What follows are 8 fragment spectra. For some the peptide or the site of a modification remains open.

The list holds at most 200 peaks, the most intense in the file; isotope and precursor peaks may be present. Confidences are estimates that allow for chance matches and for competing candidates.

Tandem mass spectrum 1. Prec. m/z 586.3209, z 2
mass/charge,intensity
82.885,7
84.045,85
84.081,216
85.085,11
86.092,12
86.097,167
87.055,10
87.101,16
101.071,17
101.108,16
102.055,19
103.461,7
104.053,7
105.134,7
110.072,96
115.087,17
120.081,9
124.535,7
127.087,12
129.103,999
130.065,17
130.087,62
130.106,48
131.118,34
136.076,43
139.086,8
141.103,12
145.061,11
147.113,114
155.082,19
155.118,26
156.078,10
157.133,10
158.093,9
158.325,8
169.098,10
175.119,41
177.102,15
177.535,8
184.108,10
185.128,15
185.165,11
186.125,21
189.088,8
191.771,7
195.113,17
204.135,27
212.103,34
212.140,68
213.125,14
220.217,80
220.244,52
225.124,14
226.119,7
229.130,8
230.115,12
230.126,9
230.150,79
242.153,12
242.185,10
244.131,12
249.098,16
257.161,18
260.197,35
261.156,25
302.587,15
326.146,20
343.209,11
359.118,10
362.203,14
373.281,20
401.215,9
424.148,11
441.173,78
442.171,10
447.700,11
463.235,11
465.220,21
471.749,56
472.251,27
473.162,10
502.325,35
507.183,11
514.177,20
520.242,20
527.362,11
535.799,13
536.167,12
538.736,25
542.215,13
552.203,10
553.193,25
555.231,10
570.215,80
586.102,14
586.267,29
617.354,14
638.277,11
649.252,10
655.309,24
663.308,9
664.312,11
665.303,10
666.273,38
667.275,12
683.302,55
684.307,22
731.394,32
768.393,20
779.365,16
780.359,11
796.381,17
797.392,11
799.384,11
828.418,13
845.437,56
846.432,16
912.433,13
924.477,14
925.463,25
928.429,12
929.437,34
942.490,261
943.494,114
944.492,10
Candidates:
- KTYS(+27.99)FEKIK | 75%
- KTYSFEK(+27.99)IK | 5%
- TKYS(+27.99)FEKIK | 5%
- something else | 15%
Peak assignments for the first candidate: 147.113 y1; 260.197 y2; 942.490 y7; 471.749 y7 2+; 230.150 b2; 655.309 b5; 129.103 y1-H2O; 130.087 y1-NH3; 242.185 y2-H2O; 924.477 y7-H2O; 925.463 y7-NH3; 463.235 y7-NH3 2+; 212.140 b2-H2O; 213.125 b2-NH3; 638.277 b5-NH3; 101.108 a1; 520.242 S(+27.99)FEK internal; 84.045 imm(E-H2O); 84.081 imm(K-NH3); 86.097 imm(L/I); 102.055 imm(E); 120.081 imm(F); 136.076 imm(Y); 85.085 imm(K-NH3) isotope; 87.101 imm(L/I) isotope; 130.106 y1-H2O isotope; 472.251 y7 2+ isotope; 943.494 y7 isotope; 944.492 y7 2nd isotope

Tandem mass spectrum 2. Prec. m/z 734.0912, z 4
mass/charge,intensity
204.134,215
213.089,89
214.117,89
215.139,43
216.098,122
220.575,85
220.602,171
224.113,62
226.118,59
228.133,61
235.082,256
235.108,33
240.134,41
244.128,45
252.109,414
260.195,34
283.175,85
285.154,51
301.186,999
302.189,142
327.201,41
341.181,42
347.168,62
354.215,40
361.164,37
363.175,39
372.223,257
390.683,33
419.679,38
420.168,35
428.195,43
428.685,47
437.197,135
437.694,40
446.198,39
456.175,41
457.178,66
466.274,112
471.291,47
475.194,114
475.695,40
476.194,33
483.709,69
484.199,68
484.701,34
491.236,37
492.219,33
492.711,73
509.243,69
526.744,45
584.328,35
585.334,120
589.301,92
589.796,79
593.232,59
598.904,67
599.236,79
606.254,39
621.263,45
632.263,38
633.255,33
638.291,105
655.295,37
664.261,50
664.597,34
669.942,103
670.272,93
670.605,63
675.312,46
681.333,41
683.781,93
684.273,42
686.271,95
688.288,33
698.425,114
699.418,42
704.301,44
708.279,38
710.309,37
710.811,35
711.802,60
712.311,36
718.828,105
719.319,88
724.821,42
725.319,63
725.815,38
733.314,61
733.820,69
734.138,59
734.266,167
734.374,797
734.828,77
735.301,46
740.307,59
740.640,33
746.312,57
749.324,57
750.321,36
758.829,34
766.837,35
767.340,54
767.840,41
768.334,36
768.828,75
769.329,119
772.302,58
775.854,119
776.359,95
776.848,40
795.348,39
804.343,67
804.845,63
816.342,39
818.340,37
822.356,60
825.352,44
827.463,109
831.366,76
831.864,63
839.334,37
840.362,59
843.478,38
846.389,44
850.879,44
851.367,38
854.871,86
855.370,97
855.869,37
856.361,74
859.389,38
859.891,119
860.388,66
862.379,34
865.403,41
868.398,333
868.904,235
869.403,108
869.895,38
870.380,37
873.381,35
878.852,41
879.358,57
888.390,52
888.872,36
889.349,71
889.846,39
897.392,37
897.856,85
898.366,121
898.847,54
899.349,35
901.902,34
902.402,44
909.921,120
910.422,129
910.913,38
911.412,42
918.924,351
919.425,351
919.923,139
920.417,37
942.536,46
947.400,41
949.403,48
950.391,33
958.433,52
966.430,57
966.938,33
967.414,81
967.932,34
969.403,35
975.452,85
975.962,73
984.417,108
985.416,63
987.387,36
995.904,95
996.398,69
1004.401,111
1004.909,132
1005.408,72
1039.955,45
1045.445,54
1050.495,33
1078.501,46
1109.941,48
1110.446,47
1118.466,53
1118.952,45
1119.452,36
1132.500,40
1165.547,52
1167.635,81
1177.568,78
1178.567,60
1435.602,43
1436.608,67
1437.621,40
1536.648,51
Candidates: no confident match

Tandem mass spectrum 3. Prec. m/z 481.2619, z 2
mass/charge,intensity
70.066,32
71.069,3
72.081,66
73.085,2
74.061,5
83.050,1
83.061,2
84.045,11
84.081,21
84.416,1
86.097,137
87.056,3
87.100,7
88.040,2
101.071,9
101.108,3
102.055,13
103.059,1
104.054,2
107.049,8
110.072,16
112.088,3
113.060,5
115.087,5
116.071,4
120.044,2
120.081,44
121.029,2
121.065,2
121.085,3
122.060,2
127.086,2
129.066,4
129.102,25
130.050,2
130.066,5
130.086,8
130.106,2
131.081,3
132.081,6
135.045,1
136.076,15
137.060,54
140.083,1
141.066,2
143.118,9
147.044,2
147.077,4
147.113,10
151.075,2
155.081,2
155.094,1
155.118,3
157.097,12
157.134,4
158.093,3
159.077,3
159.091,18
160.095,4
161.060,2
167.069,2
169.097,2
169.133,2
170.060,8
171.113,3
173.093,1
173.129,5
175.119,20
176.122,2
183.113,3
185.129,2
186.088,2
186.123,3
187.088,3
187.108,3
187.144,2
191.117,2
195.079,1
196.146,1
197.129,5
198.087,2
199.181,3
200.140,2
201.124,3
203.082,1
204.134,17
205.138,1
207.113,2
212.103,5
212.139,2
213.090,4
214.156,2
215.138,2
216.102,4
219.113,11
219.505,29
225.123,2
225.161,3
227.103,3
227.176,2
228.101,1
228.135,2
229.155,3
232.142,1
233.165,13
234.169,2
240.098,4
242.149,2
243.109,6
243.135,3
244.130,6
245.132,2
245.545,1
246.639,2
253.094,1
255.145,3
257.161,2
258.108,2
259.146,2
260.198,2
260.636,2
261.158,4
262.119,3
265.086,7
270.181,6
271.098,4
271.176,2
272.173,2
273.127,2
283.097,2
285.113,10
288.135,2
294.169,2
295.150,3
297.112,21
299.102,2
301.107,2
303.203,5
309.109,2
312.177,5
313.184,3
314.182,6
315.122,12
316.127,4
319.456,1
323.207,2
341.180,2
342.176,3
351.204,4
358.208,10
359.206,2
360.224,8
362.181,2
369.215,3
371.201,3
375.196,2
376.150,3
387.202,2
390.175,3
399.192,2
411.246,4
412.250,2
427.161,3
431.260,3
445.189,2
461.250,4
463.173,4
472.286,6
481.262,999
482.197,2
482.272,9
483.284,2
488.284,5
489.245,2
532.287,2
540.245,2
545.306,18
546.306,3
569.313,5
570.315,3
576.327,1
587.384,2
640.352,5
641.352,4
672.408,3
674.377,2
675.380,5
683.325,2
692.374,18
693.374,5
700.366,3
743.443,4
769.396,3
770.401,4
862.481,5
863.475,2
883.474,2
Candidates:
- LFNLDPNK selected as M+1 | 40%
- something else | 60%
Peak assignments: 147.113 y1; 358.208 y3; 261.158 b2; 488.284 b4; 700.366 b6; 129.102 y1-H2O; 130.086 y1-NH3; 244.130 y2-NH3; 341.180 y3-NH3; 233.165 a2; 70.066 imm(P); 84.081 imm(K-NH3); 86.097 imm(L/I); 87.056 imm(N); 88.040 imm(D); 101.108 imm(K); 120.081 imm(F); 71.069 imm(P) isotope; 87.100 imm(L/I) isotope; 121.085 imm(F) isotope; 234.169 a2 isotope; 245.132 y2-NH3 isotope

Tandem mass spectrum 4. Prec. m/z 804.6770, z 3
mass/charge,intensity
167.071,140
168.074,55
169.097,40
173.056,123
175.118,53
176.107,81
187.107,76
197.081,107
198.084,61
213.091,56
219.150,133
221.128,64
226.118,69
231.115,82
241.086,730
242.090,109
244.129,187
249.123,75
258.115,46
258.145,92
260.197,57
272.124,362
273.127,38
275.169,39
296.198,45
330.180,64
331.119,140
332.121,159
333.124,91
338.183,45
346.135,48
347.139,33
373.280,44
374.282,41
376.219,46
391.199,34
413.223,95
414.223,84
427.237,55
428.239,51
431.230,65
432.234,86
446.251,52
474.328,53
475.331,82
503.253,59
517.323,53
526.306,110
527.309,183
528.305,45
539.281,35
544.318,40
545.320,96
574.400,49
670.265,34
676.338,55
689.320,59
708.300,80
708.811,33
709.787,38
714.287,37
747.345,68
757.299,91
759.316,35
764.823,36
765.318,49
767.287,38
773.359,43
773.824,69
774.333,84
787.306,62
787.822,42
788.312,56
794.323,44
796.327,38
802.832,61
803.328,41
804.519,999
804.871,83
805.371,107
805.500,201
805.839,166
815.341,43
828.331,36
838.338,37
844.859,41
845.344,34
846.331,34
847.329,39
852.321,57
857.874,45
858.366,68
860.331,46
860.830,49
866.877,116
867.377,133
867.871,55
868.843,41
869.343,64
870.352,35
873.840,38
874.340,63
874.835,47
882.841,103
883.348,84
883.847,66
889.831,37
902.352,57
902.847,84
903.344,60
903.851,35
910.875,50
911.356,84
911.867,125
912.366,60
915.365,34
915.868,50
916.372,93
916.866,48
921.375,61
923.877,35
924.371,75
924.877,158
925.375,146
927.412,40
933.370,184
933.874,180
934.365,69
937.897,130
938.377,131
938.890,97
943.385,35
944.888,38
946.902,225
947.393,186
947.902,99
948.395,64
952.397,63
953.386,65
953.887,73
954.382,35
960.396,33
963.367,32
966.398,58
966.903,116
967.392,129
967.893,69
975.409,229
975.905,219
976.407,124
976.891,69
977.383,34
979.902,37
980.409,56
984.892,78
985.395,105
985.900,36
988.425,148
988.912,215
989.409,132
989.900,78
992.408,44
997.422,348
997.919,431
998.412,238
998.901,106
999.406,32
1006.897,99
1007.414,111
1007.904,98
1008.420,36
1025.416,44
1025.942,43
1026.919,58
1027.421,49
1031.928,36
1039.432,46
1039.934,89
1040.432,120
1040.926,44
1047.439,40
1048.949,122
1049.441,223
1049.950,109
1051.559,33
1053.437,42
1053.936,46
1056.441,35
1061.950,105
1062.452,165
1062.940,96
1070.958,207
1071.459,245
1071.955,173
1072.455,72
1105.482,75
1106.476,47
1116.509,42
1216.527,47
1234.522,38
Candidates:
- GDVFTC(+57.02)SVMHEALHNHYTQK and a calcium ion in place of two protons (+37.947 Da), position not fixed by the fragments | 40%
- something else | 60%
Peak assignments: 275.169 y2; 376.219 y3; 539.281 y4; 676.338 y5; 708.300 y11 2+; 773.824 y12 2+; 866.877 y14 2+; 946.902 y15 2+; 1070.958 y17 2+; 173.056 b2; 272.124 b3; 997.422 b9; 868.843 b15 2+; 258.145 y2-NH3; 773.359 y6-NH3; 764.823 y12-H2O 2+; 765.318 y12-NH3 2+; 857.874 y14-H2O 2+; 858.366 y14-NH3 2+; 937.897 y15-H2O 2+; 938.377 y15-NH3 2+; 988.425 y16-H2O 2+; 988.912 y16-NH3 2+; 1061.950 y17-H2O 2+; 1062.452 y17-NH3 2+; 802.832 b14-H2O 2+; 860.331 b15-NH3 2+; 244.129 a3; 347.139 C(+57.02)SV internal; 273.127 b3 isotope; 774.333 y12 2+ isotope; 803.328 b14-H2O 2+ isotope; 860.830 b15-NH3 2+ isotope; 867.377 y14 2+ isotope; 867.871 y14 2+ 2nd isotope; 869.343 b15 2+ isotope; 989.409 y16-NH3 2+ isotope; 1071.459 y17 2+ isotope; 1071.955 y17 2+ 2nd isotope; 1072.455 y17 2+ 3rd isotope

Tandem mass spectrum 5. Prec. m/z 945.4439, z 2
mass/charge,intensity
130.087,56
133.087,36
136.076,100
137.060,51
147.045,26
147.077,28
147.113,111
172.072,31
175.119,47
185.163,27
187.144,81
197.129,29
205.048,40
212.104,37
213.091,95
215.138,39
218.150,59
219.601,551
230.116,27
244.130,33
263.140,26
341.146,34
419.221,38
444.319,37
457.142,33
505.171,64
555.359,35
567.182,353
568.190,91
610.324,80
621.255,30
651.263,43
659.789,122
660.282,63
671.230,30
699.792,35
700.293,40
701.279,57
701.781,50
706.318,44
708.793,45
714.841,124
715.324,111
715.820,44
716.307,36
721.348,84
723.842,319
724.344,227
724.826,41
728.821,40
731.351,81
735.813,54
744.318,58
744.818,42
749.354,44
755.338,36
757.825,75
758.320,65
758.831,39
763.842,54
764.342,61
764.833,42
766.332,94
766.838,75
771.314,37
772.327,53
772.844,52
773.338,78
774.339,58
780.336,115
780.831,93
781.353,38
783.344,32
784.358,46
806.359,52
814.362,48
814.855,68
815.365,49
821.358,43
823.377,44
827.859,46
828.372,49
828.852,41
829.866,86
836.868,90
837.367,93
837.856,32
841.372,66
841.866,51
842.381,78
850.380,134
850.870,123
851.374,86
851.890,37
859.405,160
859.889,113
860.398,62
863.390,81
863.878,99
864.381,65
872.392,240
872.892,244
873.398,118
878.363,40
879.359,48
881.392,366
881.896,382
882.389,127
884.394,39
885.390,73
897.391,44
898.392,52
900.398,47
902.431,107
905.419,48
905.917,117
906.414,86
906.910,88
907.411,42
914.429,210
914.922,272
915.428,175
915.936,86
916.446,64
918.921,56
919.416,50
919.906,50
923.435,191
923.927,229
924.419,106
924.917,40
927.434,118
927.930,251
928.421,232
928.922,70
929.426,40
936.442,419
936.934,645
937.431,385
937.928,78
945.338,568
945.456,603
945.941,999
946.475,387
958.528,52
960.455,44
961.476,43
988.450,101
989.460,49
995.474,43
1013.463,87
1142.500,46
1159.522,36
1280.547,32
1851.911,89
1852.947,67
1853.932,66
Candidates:
- TLNDMRQEYEQLIAK + a potassium ion in place of a proton (+37.956 Da) (site open) | 90%
Organism: Homo sapiens
Peak assignments: 147.113 y1; 218.150 y2; 444.319 y4; 902.431 y7; 1159.522 y9; 723.842 y11 2+; 781.353 y12 2+; 215.138 b2; 731.351 b6; 859.405 b7; 988.450 b8; 780.336 b12 2+; 836.868 b13 2+; 872.392 b14 2+; 130.087 y1-NH3; 555.359 y5-NH3; 1013.463 y8-H2O; 1142.500 y9-NH3; 714.841 y11-H2O 2+; 715.324 y11-NH3 2+; 772.844 y12-NH3 2+; 829.866 y13-NH3 2+; 197.129 b2-H2O; 842.381 b7-NH3; 771.314 b12-H2O 2+; 827.859 b13-H2O 2+; 828.372 b13-NH3 2+; 863.390 b14-H2O 2+; 863.878 b14-NH3 2+; 187.144 a2; 960.455 a8; 936.442 p-H2O 2+; 936.934 p-NH3 2+; 136.076 imm(Y); 715.820 y11-NH3 2+ isotope; 724.344 y11 2+ isotope; 837.367 b13 2+ isotope; 864.381 b14-NH3 2+ isotope; 872.892 b14 2+ isotope; 873.398 b14 2+ 2nd isotope; 937.431 p-NH3 2+ isotope; 937.928 p-NH3 2+ 2nd isotope; 989.460 b8 isotope

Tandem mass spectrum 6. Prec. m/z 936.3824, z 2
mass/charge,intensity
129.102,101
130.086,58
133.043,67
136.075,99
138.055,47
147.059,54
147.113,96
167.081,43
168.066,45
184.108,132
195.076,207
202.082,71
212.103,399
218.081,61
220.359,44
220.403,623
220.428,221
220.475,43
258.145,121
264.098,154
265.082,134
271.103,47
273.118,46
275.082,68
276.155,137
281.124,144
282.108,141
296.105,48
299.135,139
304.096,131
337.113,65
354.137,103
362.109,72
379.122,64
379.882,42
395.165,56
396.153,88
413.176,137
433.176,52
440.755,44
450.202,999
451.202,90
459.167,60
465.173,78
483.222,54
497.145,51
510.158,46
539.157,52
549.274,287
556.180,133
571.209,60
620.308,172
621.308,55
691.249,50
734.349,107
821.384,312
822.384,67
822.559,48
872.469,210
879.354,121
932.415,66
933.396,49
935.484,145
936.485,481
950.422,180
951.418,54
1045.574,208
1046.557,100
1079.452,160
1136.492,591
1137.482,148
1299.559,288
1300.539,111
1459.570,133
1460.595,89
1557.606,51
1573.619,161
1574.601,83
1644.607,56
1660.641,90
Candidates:
- NPSNC(+57.02)YGEESNAVC(+71.04)EK | 90%
Mods: carbamidomethylation on C5 and propionamide on C14
Backbone bonds with an ion: 15 of 15
Organism: Bos taurus
Peak assignments: 147.113 y1; 276.155 y2; 450.202 y3; 549.274 y4; 620.308 y5; 734.349 y6; 821.384 y7; 950.422 y8; 1079.452 y9; 1136.492 y10; 1299.559 y11; 1459.570 y12; 1573.619 y13; 1660.641 y14; 879.354 y15 2+; 212.103 b2; 299.135 b3; 413.176 b4; 129.102 y1-H2O; 130.086 y1-NH3; 258.145 y2-H2O; 433.176 y3-NH3; 932.415 y8-H2O; 933.396 y8-NH3; 195.076 b2-NH3; 281.124 b3-H2O; 282.108 b3-NH3; 395.165 b4-H2O; 396.153 b4-NH3; 556.180 b5-NH3; 184.108 a2; 202.082 SN internal; 273.118 SNA internal; 275.082 NC(+57.02) internal; 304.096 C(+71.04)E internal; 459.167 PSNC(+57.02) internal; 133.043 imm(C(cam)); 136.075 imm(Y); 451.202 y3 isotope; 621.308 y5 isotope; 822.384 y7 isotope; 951.418 y8 isotope

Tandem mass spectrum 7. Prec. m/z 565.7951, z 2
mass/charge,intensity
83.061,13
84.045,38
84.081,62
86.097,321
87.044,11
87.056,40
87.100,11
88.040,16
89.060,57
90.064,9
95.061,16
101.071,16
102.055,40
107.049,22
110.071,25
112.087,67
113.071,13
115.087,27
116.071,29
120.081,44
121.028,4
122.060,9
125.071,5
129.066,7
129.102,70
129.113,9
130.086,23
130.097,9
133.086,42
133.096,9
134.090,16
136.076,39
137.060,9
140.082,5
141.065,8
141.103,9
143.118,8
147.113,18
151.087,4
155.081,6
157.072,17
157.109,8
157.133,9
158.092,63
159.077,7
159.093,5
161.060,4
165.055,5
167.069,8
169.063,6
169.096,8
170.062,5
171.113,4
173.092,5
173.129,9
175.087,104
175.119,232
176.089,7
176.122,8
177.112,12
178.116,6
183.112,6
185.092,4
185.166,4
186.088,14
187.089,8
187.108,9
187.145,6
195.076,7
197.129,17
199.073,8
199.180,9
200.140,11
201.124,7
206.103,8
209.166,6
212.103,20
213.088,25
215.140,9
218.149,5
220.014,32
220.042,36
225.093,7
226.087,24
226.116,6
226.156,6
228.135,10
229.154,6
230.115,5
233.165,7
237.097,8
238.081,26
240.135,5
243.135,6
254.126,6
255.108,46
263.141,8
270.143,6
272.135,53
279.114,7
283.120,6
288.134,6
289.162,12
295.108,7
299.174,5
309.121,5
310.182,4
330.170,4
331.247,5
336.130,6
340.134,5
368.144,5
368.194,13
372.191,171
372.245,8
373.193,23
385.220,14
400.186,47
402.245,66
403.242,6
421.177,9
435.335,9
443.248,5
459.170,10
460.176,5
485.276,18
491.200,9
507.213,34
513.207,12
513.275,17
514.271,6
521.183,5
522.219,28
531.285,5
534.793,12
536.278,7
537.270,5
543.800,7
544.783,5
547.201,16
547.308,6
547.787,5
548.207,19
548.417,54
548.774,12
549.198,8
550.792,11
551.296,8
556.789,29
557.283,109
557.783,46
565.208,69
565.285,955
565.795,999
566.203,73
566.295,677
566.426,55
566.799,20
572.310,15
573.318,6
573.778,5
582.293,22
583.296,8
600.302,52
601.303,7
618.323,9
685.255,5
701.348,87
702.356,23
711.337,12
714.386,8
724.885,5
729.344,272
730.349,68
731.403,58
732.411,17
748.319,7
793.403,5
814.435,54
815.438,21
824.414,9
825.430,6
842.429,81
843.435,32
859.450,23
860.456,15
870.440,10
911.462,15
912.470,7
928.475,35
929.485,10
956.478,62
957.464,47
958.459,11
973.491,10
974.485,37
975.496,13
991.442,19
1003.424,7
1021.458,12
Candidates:
- RGEGIESINR | 90%
Mods: none
Backbone bonds with an ion: 6 of 9
Organism: Plasmodium falciparum
Peak assignments: 175.119 y1; 289.162 y2; 402.245 y3; 618.323 y5; 731.403 y6; 974.485 y9; 400.186 b4; 513.275 b5; 729.344 b7; 842.429 b8; 956.478 b9; 157.109 y1-H2O; 158.092 y1-NH3; 272.135 y2-NH3; 385.220 y3-NH3; 600.302 y5-H2O; 714.386 y6-NH3; 957.464 y9-NH3; 711.337 b7-H2O; 824.414 b8-H2O; 129.113 a1; 814.435 a8; 556.789 p-H2O 2+; 557.283 p-NH3 2+; 565.795 p 2+; 143.118 GI-CO internal; 171.113 GI internal; 173.129 SI-CO internal; 183.112 SI-H2O internal; 200.140 IN-CO internal; 201.124 SI internal; 215.140 IE-CO internal; 228.135 IN internal; 243.135 IE internal; 443.248 IESI internal; 84.045 imm(E-H2O); 86.097 imm(L/I); 87.056 imm(N); 102.055 imm(E); 112.087 imm(R-NH3); 87.100 imm(L/I) isotope; 176.122 y1 isotope; 557.783 p-NH3 2+ isotope; 566.295 p 2+ isotope; 566.799 p 2+ 2nd isotope; 601.303 y5-H2O isotope; 730.349 b7 isotope; 732.411 y6 isotope; 815.438 a8 isotope; 843.435 b8 isotope; 958.459 y9-NH3 isotope; 975.496 y9 isotope

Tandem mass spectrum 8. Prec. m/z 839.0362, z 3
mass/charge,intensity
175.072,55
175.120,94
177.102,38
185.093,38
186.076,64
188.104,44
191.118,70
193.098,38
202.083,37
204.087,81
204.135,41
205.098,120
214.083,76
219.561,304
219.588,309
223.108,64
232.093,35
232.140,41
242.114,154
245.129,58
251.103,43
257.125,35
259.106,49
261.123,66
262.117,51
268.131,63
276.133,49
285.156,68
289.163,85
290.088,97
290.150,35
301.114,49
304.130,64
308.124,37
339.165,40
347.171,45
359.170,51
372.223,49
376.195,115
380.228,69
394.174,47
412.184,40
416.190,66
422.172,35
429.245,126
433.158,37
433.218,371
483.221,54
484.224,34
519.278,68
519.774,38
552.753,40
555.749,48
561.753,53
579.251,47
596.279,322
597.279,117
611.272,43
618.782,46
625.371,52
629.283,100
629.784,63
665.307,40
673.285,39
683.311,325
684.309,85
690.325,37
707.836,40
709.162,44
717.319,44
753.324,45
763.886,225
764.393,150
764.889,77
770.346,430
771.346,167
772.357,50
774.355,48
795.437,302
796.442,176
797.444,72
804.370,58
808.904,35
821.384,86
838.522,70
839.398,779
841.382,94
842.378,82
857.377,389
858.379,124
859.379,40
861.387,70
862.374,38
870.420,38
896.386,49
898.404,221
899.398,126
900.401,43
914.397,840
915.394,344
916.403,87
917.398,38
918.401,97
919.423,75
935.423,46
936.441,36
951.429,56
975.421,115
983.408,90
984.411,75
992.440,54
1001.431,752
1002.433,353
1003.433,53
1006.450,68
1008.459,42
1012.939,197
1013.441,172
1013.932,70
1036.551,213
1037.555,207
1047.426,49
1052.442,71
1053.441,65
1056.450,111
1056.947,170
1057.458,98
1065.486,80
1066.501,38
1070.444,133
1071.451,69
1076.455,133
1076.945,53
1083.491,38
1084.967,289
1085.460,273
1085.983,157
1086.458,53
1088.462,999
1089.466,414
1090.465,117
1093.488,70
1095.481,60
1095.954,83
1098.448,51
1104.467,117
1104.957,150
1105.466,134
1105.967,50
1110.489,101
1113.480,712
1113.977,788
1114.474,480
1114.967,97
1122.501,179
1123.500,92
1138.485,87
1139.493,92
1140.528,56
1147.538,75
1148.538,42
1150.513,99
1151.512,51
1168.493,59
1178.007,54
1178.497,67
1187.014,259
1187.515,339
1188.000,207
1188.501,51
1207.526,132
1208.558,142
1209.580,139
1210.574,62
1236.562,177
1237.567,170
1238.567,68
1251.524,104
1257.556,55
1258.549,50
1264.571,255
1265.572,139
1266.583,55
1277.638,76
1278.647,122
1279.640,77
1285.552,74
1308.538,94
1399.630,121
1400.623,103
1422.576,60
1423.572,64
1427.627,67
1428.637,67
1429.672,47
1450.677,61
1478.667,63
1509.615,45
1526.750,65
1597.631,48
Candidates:
- AAFGGSGGR(+14.02)GSSSGGGYSSGSSSYGSGGR | 75%
- something else | 25%
Peak assignments: 175.120 y1; 232.140 y2; 289.163 y3; 376.195 y4; 433.218 y5; 596.279 y6; 683.311 y7; 770.346 y8; 857.377 y9; 914.397 y10; 1001.431 y11; 1088.462 y12; 1251.524 y13; 1308.538 y14; 1422.576 y16; 1509.615 y17; 1012.939 y23 2+; 1056.450 y24 2+; 1084.967 y25 2+; 1113.480 y26 2+; 1187.014 y27 2+; 290.150 b3; 347.171 b4; 919.423 b11; 1093.488 b13; 1150.513 b14; 1207.526 b15; 1264.571 b16; 1427.627 b17; 1070.444 b25 2+; 359.170 y4-NH3; 416.190 y5-NH3; 579.251 y6-NH3; 665.307 y7-H2O; 753.324 y8-NH3; 896.386 y10-H2O; 983.408 y11-H2O; 975.421 y22-H2O 2+; 1104.467 y26-H2O 2+; 1178.007 y27-H2O 2+; 1076.455 b13-NH3; 1399.630 a17; 175.072 SS internal; 177.102 FG-CO internal; 202.083 GGS internal; 205.098 FG internal; 214.083 GSS-H2O internal; 223.108 YS-CO internal; 232.093 GSS internal; 251.103 YS internal; 259.106 GGSG internal; 262.117 FGG internal; 276.133 AFG internal; 308.124 GYS internal; 597.279 y6 isotope; 684.309 y7 isotope; 771.346 y8 isotope; 858.379 y9 isotope; 859.379 y9 2nd isotope; 915.394 y10 isotope; 916.403 y10 2nd isotope; 917.398 y10 3rd isotope; 984.411 y11-H2O isotope; 1002.433 y11 isotope; 1003.433 y11 2nd isotope; 1013.441 y23 2+ isotope; 1056.947 y24 2+ isotope; 1085.460 y25 2+ isotope; 1089.466 y12 isotope; 1090.465 y12 2nd isotope; 1113.977 y26 2+ isotope; 1114.474 y26 2+ 2nd isotope; 1114.967 y26 2+ 3rd isotope; 1151.512 b14 isotope; 1187.515 y27 2+ isotope; 1265.572 b16 isotope; 1266.583 b16 2nd isotope; 1400.623 a17 isotope; 1423.572 y16 isotope; 1428.637 b17 isotope

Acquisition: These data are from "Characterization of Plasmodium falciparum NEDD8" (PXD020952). Sample from Plasmodium falciparum D10. Saponin-isolated asynchronous erythrocytic parasites lysed; anti-HA immunoprecipitation with protein A/G magnetic beads; eluate briefly run into SDS-PAGE, in-gel trypsin digestion, C18 ZipTip desalting; LC-MS/MS on Q Exactive HF with HCD. The sample: strain: D10; material: asexual erythrocytic stage parasites (saponin-isolated); treatment: anti-HA immunoprecipitation; medium: RPMI1640-albumax in human erythrocytes; time: asynchronous culture; extract: anti-HA immunoprecipitate, in-gel trypsin digest. Digested with trypsin. Instrument and fragmentation method: Q Exactive HF, HCD.